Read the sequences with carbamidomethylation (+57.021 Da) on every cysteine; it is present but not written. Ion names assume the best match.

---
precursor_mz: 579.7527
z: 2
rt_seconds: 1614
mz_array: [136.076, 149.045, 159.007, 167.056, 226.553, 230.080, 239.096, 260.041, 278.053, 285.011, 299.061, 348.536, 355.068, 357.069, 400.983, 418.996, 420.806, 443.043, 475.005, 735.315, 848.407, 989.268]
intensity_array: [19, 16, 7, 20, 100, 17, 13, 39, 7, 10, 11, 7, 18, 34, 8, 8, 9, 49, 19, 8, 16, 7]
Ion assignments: {"735.32": "y6", "848.41": "y7 +L", "136.08": "imm(Y)"}
Sequences that fit:
1. YM[+15.9949]LSENEEK (90%)
Calculated mass: 1157.4911 Da
Precursor mass error: -0.2 ppm
Matched intensity: 10%
Bonds covered: 2 of 8
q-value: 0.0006
Neutral mass: 1157.491 Da
Stretches of unproven order: Y1-M2, S4-K9

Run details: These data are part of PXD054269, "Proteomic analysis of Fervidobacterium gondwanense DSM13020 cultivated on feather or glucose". Source species: Fervidobacterium gondwanense DSM 13020. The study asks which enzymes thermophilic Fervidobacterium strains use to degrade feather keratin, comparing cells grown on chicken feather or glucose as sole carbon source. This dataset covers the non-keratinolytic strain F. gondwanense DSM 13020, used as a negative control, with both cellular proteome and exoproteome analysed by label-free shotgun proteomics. Experimental condition: strain: DSM 13020; genome: CP126501. The protease here was trypsin. Which instrument? Orbitrap Exploris 480.